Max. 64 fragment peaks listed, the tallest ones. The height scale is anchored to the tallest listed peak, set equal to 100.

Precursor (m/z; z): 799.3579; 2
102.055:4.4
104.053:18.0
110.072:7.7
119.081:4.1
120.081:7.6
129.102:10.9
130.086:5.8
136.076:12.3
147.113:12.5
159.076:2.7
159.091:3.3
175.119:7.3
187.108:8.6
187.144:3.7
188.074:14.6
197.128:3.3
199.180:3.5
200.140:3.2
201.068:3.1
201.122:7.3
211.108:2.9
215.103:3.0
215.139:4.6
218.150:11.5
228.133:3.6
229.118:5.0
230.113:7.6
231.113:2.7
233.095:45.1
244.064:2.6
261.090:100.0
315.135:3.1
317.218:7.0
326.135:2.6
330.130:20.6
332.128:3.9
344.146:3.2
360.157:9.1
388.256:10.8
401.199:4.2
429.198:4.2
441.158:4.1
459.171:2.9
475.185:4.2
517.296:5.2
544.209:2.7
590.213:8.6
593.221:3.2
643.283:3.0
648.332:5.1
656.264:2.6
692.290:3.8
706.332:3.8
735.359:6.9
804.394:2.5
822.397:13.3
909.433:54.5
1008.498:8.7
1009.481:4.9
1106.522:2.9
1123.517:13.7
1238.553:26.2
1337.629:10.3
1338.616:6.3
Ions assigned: 102.055 -> immonium E, 104.053 -> immonium M, 129.102 -> y1-H2O+, 130.086 -> y1-NH3+, 147.113 -> y1+, 187.108 -> VS internal, 200.140 -> y2-H2O+, 201.122 -> y2-NH3+, 211.108 -> EV-H2O internal, 215.103 -> VD internal, 218.150 -> y2+, 229.118 -> EV internal, 233.095 -> a2+, 261.090 -> b2+, 317.218 -> y3+, 326.135 -> EVD-H2O internal, 330.130 -> VDD internal, 332.128 -> MEA internal, 344.146 -> EVD internal, 360.157 -> b3+, 388.256 -> y4+, 429.198 -> VDDV internal, 459.171 -> EVDD internal, 475.185 -> b4+, 517.296 -> y5+, 590.213 -> b5+, 648.332 -> y6+, 735.359 -> y7+, 804.394 -> y8-H2O+, 822.397 -> y8+, 909.433 -> y9+, 1008.498 -> y10+, 1123.517 -> y11+, 1238.553 -> y12+, 1337.629 -> y13+
Proposed sequence: MEVDDVSSSMEAVAK
ID confidence: high
Mods: none | Chemical formula: C64H108N16O27S2 | Calculated monoisotopic mass: 1596.7011 Da | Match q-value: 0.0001 | From protein: Myosin heavy chain, fast skeletal muscle (myhb, F1QVX3) | Organism: Danio rerio | Measured neutral mass: 1596.701 Da | Stretches of unproven order: M1-E2

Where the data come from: Source organism: Danio rerio. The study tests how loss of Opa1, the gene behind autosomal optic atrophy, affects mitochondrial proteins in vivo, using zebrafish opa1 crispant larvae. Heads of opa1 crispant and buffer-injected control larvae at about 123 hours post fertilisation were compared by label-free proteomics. Sample details: material: larval heads. Enzyme: trypsin. Instrument used: Q Exactive. The peak lists were processed by MaxQuant, which moves fragments of known charge to their 1+ m/z.